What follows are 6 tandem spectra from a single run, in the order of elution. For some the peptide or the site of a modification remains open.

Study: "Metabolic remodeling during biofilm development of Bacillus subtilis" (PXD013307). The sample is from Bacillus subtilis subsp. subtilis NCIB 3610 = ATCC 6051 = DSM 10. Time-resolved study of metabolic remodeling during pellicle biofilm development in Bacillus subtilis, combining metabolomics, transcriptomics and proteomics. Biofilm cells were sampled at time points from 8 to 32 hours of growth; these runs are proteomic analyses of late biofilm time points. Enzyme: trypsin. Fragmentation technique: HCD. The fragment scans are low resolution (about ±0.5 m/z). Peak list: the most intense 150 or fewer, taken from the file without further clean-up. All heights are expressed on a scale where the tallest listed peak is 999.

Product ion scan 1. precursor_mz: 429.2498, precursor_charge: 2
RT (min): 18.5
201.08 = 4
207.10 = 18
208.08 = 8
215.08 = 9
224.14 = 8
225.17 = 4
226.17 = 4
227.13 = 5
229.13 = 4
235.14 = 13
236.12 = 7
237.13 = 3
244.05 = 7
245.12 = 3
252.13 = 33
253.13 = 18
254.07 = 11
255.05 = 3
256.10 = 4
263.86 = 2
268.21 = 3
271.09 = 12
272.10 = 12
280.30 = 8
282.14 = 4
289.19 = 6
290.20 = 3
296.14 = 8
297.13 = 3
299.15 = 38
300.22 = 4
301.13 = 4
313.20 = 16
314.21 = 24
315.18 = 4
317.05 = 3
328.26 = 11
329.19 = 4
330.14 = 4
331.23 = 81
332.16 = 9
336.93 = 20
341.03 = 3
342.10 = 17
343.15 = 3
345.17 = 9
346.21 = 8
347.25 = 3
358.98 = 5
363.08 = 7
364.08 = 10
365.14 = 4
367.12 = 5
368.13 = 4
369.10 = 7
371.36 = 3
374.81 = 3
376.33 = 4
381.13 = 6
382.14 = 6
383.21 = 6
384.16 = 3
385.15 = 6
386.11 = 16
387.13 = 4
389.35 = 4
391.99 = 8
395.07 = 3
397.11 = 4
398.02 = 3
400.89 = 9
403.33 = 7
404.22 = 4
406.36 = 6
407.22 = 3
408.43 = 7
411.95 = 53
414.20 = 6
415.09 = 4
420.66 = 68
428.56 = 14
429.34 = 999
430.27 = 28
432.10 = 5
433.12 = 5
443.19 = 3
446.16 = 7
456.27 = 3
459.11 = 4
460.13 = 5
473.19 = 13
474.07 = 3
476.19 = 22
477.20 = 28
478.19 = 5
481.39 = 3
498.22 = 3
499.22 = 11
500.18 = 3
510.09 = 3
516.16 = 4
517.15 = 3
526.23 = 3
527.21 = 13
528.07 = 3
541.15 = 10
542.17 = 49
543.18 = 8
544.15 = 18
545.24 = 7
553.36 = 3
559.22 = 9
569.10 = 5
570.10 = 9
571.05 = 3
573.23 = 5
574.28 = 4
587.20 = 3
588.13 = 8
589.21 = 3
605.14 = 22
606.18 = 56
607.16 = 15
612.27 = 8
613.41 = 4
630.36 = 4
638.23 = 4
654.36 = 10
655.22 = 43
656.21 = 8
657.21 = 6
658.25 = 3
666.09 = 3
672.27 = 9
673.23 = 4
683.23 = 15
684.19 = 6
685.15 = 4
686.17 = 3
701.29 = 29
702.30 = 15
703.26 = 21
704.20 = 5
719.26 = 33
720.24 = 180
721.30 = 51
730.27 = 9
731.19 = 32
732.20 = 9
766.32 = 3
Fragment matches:
mz,ion
282.14,b3-NH3
299.15,b3
313.20,y2-H2O
314.21,y2-NH3
331.23,y2
336.93,y5²⁺
420.66,p-H2O²⁺
446.16,y3
527.21,b5
528.07,b5 13C
683.23,b6
684.19,b6 13C
Best match: GQILDRR
ID confidence: 80%

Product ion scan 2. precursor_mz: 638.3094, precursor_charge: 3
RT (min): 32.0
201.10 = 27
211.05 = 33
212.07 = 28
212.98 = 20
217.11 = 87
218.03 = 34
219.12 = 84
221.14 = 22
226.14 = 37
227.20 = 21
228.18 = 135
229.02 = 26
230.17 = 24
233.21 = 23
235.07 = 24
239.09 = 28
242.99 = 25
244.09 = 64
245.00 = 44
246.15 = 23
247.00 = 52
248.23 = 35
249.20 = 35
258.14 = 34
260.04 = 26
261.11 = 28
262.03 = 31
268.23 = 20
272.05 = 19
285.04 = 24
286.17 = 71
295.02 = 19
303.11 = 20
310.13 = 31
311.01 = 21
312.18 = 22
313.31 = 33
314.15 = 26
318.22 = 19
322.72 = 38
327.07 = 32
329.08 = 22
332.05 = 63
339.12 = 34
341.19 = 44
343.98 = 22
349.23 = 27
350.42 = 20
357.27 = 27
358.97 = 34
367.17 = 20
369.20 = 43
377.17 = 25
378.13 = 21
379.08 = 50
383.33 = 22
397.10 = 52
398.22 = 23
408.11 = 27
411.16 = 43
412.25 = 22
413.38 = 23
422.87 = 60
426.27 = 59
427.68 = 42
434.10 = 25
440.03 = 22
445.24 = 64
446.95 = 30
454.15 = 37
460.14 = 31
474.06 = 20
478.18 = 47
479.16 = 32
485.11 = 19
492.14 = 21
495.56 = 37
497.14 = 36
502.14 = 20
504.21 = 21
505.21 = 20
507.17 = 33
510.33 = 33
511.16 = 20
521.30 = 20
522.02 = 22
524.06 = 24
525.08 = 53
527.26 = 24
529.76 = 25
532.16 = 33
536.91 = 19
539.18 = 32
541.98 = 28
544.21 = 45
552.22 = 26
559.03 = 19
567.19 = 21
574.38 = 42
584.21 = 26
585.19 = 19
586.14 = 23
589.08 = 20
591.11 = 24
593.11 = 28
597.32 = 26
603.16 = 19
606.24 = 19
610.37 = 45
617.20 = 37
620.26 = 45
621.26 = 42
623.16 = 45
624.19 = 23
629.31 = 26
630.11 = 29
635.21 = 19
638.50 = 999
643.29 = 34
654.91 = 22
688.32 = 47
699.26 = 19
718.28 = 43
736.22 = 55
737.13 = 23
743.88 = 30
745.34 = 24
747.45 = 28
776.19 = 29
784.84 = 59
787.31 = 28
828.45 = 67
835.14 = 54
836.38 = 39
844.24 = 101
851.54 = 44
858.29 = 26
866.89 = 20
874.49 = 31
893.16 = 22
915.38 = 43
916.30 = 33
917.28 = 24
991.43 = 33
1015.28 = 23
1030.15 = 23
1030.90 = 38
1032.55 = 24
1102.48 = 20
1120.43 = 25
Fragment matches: -
Best match: not identified

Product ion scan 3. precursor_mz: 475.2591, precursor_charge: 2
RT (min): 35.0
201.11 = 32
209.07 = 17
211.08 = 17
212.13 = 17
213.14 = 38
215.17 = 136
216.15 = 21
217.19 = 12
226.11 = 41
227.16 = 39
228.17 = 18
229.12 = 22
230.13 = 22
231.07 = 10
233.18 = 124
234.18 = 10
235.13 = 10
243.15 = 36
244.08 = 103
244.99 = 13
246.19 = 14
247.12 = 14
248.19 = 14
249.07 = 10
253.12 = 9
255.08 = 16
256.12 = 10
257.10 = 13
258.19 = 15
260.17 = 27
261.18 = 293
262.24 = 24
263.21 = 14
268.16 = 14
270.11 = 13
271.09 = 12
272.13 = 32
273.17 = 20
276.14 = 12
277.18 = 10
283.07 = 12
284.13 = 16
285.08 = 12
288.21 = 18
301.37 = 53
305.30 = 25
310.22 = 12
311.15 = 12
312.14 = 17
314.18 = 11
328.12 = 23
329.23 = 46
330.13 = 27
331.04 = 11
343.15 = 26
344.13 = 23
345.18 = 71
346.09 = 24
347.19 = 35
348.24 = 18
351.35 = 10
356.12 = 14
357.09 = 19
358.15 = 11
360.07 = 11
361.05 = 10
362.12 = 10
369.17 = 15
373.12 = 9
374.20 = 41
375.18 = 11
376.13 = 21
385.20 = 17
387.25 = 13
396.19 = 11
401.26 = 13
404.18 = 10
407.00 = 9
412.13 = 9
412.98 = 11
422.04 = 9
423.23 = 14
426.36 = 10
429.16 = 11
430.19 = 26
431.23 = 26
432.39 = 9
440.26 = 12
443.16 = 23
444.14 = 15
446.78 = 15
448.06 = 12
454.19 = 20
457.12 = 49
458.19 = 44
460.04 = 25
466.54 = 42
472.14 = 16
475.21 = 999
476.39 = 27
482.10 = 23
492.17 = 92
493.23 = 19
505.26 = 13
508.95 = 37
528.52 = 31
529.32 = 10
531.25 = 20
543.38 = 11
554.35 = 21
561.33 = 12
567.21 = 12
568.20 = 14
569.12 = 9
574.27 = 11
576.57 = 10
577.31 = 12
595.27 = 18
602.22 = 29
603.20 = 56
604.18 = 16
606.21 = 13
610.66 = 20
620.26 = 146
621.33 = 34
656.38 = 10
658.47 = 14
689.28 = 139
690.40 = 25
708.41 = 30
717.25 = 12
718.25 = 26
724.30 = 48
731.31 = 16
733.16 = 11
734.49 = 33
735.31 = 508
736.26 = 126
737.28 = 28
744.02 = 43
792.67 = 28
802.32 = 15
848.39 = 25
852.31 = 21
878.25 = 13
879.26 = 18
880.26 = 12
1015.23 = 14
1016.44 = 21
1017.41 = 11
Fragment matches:
mz,ion
215.17,b2
288.21,y2
312.14,b3-H2O
345.18,y3
458.19,b4
466.54,p-H2O²⁺
492.17,y4
493.23,y4 13C
603.20,y5-NH3
604.18,y5-NH3 13C
620.26,y5
621.33,y5 13C
735.31,y6
736.26,y6 13C
848.39,y7
Best match: TLDQFGIR
ID confidence: 95%
PTMs: none; Calculated monoisotopic mass: 948.5029 Da; Error: +0.8 ppm; Protein: Probable UbiX-like flavin prenyltransferase (bsdB, P94404); Location: 180-187

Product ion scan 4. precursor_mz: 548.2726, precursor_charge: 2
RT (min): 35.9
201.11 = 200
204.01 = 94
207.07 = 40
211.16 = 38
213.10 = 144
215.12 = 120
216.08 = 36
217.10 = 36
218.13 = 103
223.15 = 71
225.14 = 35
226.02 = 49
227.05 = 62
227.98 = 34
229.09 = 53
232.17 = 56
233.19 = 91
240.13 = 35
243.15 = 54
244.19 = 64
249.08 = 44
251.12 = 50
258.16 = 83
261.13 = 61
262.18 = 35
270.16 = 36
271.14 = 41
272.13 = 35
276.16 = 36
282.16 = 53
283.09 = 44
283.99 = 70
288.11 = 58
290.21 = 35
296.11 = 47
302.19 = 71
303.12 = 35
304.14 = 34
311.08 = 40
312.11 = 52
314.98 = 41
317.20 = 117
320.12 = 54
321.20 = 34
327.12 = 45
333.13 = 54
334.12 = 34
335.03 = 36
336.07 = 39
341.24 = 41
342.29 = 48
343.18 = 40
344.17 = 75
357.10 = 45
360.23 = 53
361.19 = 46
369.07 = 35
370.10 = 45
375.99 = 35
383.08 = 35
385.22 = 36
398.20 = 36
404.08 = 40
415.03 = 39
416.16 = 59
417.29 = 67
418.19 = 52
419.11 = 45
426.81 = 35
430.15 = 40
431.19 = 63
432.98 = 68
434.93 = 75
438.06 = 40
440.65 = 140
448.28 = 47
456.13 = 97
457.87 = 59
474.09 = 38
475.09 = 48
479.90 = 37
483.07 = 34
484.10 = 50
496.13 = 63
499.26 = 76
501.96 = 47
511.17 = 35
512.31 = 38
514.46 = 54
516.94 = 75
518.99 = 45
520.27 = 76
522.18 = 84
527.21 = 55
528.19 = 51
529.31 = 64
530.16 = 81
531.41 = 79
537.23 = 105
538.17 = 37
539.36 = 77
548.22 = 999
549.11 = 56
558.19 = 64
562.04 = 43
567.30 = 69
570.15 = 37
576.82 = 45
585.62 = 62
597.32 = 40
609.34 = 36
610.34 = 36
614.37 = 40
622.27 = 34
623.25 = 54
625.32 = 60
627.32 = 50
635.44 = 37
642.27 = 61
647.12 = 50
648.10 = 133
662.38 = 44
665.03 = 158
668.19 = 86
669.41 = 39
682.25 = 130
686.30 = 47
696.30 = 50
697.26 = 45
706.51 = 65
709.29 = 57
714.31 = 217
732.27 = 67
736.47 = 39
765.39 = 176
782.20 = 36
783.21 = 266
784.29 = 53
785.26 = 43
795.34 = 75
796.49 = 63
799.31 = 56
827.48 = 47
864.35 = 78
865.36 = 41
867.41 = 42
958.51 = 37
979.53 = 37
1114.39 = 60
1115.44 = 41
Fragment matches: -
Best match: no reliable match

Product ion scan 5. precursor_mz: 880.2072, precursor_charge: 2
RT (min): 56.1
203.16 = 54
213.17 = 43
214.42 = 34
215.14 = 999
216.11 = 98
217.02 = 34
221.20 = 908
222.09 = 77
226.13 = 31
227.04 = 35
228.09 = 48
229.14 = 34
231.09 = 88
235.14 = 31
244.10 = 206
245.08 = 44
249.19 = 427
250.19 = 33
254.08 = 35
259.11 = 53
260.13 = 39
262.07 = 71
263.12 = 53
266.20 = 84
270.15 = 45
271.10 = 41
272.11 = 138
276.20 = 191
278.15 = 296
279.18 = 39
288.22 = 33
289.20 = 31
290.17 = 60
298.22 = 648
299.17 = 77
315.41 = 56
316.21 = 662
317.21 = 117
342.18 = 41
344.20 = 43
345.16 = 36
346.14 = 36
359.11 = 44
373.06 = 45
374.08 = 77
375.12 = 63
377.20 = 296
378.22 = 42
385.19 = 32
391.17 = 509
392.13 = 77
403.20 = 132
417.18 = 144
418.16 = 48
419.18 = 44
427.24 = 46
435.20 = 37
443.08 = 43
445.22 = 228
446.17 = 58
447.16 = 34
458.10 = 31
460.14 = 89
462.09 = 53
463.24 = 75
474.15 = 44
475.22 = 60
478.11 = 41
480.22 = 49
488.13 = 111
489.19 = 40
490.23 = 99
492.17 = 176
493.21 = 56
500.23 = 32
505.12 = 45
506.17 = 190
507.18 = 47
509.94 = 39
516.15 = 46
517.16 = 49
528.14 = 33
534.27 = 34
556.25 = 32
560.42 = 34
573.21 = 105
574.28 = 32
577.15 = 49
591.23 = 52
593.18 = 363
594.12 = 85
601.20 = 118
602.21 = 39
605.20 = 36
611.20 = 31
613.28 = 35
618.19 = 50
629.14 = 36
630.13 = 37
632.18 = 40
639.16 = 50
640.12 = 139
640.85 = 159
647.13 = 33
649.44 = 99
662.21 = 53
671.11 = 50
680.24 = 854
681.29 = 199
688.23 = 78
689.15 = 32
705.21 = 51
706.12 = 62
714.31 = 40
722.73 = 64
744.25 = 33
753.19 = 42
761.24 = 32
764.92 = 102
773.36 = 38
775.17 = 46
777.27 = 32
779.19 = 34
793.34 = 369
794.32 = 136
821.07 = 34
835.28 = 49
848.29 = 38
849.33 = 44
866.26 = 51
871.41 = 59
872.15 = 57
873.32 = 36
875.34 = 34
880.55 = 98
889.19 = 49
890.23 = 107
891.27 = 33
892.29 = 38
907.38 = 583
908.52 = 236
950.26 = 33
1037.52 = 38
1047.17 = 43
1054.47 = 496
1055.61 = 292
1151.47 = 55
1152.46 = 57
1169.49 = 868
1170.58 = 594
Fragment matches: -
Best match: no reliable match

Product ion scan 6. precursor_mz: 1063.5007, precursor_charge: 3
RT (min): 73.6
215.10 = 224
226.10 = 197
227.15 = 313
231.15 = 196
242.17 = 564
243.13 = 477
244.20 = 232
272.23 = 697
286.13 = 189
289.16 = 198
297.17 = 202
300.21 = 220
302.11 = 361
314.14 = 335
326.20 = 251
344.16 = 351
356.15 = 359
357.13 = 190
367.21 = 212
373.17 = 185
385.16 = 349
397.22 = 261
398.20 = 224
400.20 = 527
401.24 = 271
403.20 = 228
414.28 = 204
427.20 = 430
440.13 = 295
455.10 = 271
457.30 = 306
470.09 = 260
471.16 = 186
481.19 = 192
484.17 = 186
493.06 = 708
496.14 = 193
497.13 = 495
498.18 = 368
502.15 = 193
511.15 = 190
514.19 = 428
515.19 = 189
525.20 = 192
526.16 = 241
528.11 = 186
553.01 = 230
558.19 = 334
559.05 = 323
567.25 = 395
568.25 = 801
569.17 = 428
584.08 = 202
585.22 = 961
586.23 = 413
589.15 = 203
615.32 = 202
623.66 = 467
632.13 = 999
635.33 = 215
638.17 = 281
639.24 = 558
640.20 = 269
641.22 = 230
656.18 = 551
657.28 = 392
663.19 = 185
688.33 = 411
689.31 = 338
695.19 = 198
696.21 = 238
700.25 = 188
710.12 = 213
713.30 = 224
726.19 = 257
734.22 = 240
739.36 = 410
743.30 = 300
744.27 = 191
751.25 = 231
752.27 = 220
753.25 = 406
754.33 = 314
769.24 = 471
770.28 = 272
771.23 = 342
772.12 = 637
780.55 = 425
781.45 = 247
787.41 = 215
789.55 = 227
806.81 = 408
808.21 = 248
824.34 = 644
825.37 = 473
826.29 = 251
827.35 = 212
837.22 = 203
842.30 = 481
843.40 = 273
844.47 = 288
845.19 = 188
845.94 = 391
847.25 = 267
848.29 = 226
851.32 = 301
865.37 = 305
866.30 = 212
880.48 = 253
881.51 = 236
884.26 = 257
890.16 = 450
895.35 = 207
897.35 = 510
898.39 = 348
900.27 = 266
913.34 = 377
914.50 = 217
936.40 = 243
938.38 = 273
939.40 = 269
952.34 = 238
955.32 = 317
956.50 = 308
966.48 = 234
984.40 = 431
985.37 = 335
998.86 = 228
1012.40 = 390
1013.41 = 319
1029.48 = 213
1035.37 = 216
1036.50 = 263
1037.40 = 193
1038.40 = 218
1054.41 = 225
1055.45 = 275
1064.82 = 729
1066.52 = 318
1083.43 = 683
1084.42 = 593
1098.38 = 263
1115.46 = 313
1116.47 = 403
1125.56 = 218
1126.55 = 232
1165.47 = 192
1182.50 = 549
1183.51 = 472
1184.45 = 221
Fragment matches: -
Best match: no reliable match